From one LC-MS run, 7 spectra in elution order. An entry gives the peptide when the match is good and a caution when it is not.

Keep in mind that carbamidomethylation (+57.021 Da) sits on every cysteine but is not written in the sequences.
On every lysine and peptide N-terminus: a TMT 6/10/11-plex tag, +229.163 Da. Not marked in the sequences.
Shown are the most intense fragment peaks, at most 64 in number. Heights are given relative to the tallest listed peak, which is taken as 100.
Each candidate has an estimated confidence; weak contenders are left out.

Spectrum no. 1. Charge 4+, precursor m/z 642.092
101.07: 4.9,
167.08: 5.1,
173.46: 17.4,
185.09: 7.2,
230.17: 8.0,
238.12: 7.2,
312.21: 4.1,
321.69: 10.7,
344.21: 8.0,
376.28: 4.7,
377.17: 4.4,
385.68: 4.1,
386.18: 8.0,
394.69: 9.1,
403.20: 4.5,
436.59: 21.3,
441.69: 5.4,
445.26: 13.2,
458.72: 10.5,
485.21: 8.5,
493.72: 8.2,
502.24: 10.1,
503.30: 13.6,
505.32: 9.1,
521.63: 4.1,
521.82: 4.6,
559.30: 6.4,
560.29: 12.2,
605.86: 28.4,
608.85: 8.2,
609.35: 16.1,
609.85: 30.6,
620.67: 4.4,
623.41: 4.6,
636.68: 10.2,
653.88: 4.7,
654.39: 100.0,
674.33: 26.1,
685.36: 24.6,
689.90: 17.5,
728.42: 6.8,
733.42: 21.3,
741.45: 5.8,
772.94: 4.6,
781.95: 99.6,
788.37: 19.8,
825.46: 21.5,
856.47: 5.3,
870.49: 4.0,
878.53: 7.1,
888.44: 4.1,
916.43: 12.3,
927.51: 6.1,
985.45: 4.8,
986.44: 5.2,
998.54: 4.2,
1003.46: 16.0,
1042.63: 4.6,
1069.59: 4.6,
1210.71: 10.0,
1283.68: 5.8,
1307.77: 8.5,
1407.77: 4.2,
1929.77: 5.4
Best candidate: NTN(deam)NNQSPSAPPAKPPSTQR (70%); alternatively NTNN(deam)NQSPSAPPAKPPSTQR (30%)
Too few site-determining ions to place the modification firmly.
Fragment annotation, assuming the first: 101.07 -> imm. Q, 167.08 -> int SP-H2O, 185.09 -> int SP, 230.17 -> intact tag, 344.21 -> b1, 436.59 -> y10 3+, 445.26 -> b2, 521.63 -> y13 3+, 521.82 -> y7 2+, 560.29 -> b3, 605.86 -> y9 2+, 623.41 -> int PPAK, 654.39 -> y10 2+, 674.33 -> b4, 685.36 -> y6, 689.90 -> y11 2+, 733.42 -> y12 2+, 772.94 -> y13-H2O 2+, 781.95 -> y13 2+, 788.37 -> b5, 825.46 -> y14 2+, 888.44 -> a6, 916.43 -> b6, 985.45 -> b7-H2O, 986.44 -> b7-NH3, 1003.46 -> b7, 1042.63 -> y7, 1210.71 -> y9, 1307.77 -> y10

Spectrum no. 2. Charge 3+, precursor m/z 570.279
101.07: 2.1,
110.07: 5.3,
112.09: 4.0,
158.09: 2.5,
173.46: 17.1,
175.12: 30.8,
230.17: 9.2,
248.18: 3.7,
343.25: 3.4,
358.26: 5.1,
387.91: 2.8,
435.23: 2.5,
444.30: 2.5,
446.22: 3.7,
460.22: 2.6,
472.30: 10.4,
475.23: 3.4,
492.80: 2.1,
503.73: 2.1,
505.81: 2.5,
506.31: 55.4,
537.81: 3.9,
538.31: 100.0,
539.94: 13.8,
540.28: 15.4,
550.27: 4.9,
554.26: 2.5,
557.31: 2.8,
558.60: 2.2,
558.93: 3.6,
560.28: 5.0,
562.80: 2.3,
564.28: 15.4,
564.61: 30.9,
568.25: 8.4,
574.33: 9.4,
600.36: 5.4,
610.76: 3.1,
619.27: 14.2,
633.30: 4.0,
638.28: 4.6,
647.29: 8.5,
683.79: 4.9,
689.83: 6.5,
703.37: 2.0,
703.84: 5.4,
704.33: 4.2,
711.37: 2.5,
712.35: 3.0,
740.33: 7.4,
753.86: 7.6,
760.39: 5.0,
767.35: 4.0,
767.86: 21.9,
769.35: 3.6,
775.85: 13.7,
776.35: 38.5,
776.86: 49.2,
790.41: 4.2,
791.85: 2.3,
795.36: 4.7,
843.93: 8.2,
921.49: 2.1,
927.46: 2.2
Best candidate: none found

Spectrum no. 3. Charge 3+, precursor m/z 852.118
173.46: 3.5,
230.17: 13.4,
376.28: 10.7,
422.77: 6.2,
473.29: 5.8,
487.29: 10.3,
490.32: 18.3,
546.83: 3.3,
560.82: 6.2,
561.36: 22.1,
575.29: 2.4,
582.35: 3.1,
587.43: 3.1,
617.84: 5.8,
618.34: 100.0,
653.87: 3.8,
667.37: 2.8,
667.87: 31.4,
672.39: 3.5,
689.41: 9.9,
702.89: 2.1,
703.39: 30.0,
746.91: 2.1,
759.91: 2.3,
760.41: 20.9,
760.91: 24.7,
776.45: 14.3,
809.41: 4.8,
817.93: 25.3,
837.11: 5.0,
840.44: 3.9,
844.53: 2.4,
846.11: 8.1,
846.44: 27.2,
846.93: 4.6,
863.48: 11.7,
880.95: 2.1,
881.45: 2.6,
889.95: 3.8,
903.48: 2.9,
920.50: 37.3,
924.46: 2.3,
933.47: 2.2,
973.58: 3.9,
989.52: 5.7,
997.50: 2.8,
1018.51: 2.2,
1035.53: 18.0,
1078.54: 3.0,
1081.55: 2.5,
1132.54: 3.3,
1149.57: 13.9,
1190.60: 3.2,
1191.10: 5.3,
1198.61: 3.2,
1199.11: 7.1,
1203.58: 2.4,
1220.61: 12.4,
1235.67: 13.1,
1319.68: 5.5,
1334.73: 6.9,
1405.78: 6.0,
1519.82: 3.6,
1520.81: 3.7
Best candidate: KQEEFDVANN(deam)GSSQANK (99%)
Fragment annotation: 230.17 -> intact tag, 376.28 -> y1, 422.77 -> b3 2+, 473.29 -> y2-NH3, 487.29 -> b4 2+, 490.32 -> y2, 560.82 -> b5 2+, 561.36 -> y3, 575.29 -> y9 2+, 587.43 -> b1, 618.34 -> b6 2+, 667.87 -> b7 2+, 672.39 -> y4-NH3, 689.41 -> y4, 703.39 -> b8 2+, 760.41 -> b9 2+, 760.91 -> b9 2+ 13C, 776.45 -> y5, 809.41 -> b10-NH3 2+, 817.93 -> b10 2+, 844.53 -> b3, 846.11 -> parent-H2O 3+, 846.44 -> b11 2+, 863.48 -> y6, 880.95 -> b12-H2O 2+, 881.45 -> b12-NH3 2+, 889.95 -> b12 2+, 903.48 -> y7-NH3, 920.50 -> y7, 924.46 -> b13-H2O 2+, 933.47 -> b13 2+, 973.58 -> b4, 997.50 -> b14 2+, 1018.51 -> y8-NH3, 1035.53 -> y8, 1132.54 -> y9-NH3, 1149.57 -> y9, 1203.58 -> y10-NH3, 1220.61 -> y10, 1235.67 -> b6, 1319.68 -> y11, 1334.73 -> b7, 1405.78 -> b8, 1519.82 -> b9, 1520.81 -> b9 13C

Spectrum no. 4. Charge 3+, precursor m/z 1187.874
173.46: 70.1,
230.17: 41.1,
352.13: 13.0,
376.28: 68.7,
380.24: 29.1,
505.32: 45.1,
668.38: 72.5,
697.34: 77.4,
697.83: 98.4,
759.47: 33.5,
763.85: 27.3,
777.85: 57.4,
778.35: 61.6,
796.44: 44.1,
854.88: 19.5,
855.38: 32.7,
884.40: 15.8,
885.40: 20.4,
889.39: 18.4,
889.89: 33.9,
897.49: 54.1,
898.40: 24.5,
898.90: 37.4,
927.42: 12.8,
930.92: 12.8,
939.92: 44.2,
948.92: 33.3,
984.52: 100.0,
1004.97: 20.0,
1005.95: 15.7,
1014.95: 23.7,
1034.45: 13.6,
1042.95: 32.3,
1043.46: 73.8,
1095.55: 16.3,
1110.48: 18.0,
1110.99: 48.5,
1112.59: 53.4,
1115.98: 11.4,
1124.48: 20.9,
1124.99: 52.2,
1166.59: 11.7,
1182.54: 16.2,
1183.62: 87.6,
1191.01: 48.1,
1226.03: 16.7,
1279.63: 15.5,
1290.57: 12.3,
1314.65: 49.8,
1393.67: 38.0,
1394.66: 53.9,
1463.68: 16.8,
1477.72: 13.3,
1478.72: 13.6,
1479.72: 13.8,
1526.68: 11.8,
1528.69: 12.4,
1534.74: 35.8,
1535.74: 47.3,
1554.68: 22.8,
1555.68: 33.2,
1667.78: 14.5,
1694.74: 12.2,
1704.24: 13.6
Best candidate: unidentified

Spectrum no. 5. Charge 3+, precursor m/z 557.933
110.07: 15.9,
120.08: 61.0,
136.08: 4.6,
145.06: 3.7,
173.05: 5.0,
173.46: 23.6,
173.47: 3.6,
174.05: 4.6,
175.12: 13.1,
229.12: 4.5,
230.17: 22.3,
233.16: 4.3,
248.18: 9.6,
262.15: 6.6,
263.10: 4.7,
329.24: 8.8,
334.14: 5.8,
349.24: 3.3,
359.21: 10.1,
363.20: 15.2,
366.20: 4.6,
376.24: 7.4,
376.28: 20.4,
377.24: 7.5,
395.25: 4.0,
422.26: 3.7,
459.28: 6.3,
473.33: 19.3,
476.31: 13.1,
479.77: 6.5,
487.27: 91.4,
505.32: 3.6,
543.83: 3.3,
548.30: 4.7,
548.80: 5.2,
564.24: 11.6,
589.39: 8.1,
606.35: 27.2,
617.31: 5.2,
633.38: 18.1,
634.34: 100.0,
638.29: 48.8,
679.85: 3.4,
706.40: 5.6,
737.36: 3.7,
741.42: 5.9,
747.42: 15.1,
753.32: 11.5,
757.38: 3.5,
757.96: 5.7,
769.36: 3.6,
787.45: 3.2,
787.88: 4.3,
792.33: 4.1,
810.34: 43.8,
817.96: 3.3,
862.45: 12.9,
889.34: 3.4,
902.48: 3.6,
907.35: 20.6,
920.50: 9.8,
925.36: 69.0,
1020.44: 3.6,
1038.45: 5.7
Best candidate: EQFLDGDGW(diox)TSR (90%)
Fragment annotation: 120.08 -> imm. F, 145.06 -> int DG-CO, 173.05 -> int DG, 175.12 -> y1, 229.12 -> int LD, 230.17 -> intact tag, 262.15 -> y2, 359.21 -> b1, 363.20 -> y3, 459.28 -> a2, 487.27 -> b2, 564.24 -> y4-NH3, 606.35 -> a3, 617.31 -> b3-NH3, 634.34 -> b3, 638.29 -> y5, 747.42 -> b4, 753.32 -> y6, 792.33 -> y7-H2O, 810.34 -> y7, 862.45 -> b5, 907.35 -> y8-H2O, 925.36 -> y8, 1020.44 -> y9-H2O, 1038.45 -> y9

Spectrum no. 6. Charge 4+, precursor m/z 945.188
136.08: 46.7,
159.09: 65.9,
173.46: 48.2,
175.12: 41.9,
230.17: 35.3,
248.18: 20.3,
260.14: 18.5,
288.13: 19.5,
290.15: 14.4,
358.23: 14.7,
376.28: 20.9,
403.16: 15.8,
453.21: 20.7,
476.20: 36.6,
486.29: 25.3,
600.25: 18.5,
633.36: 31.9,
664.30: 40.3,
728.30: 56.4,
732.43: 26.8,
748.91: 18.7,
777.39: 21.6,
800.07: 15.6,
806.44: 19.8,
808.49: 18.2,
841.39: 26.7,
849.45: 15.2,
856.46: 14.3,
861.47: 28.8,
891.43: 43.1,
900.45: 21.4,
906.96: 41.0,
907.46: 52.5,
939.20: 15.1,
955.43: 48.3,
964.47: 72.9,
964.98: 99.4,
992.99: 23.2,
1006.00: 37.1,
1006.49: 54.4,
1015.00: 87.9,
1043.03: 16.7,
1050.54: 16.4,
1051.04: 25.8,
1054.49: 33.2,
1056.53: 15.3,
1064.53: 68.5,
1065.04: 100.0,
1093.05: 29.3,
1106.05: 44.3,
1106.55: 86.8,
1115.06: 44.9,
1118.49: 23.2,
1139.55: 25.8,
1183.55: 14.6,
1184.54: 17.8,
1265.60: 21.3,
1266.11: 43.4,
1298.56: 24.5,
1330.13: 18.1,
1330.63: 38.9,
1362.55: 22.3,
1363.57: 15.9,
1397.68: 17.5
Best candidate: QQFVEYDKNSDDTVTWDEYNIQM(ox)YDR picked at isotope +1 (80%); alternatively something else (20%)
Fragment annotation: 136.08 -> imm. Y, 159.09 -> imm. W, 175.12 -> y1, 230.17 -> intact tag, 260.14 -> int TW-CO, 288.13 -> int TW, 290.15 -> y2, 358.23 -> b1, 403.16 -> int TWD, 453.21 -> y3, 486.29 -> b2, 600.25 -> y4, 633.36 -> b3, 664.30 -> y5-CH4SO, 728.30 -> y5, 732.43 -> b4, 748.91 -> b8 2+, 777.39 -> y6-CH4SO, 841.39 -> y6, 849.45 -> b10 2+, 861.47 -> b5, 891.43 -> y7-CH4SO, 906.96 -> b11 2+, 907.46 -> b11 2+ 13C, 955.43 -> y7, 964.47 -> b12 2+, 964.98 -> b12 2+ 13C, 1006.00 -> b13-H2O 2+, 1006.49 -> b13-NH3 2+, 1015.00 -> b13 2+, 1054.49 -> y8-CH4SO, 1064.53 -> b14 2+, 1065.04 -> b14 2+ 13C, 1106.05 -> b15-H2O 2+, 1106.55 -> b15-NH3 2+, 1115.06 -> b15 2+, 1118.49 -> y8, 1139.55 -> b7, 1265.60 -> b17 2+, 1266.11 -> b17 2+ 13C, 1298.56 -> y10-CH4SO, 1330.13 -> b18 2+, 1330.63 -> b18 2+ 13C

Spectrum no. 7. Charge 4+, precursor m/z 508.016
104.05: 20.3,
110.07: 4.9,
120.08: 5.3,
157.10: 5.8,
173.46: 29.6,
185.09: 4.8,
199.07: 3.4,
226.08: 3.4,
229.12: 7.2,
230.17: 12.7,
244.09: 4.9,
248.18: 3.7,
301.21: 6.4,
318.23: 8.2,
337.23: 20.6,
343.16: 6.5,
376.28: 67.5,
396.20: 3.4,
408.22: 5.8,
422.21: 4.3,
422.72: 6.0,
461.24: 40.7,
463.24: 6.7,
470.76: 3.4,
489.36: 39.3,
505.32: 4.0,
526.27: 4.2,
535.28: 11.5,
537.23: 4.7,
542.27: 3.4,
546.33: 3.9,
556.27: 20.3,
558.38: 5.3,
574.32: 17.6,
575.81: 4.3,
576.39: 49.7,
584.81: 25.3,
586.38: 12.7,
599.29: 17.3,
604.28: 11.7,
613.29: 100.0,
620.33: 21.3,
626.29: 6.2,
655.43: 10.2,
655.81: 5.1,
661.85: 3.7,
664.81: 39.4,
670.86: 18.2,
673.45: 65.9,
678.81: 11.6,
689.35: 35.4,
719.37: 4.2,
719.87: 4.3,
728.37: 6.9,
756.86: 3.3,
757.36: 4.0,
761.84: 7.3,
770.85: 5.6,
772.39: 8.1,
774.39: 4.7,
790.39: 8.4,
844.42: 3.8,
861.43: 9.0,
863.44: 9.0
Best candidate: ACLDTAVENMPSLK with a sodium ion in place of a proton (+21.982 Da); the site is not settled (90%)
Fragment annotation: 104.05 -> imm. M, 157.10 -> int PS-CO, 185.09 -> int PS, 229.12 -> int LD, 230.17 -> intact tag, 301.21 -> b1, 337.23 -> y4 2+, 376.28 -> y1, 461.24 -> b2, 489.36 -> y2, 526.27 -> y7-H2O 2+, 535.28 -> y7 2+, 546.33 -> a3, 558.38 -> y3-H2O, 574.32 -> b3, 575.81 -> y8-H2O 2+, 576.39 -> y3, 584.81 -> y8 2+, 620.33 -> y9 2+, 655.43 -> y4-H2O, 661.85 -> y10-H2O 2+, 670.86 -> y10 2+, 673.45 -> y4, 689.35 -> b4, 719.37 -> y11-H2O 2+, 719.87 -> y11-H2O 2+ 13C, 728.37 -> y11 2+, 772.39 -> b5-H2O, 790.39 -> b5, 861.43 -> b6

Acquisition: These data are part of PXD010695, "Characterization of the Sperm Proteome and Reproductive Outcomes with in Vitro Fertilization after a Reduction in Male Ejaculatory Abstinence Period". The biological material was derived from Homo sapiens. Conditions of this sample: material: sperm from semen; clinical group: normal. Protein cleavage by trypsin. How were the spectra acquired? On Orbitrap Fusion, using HCD.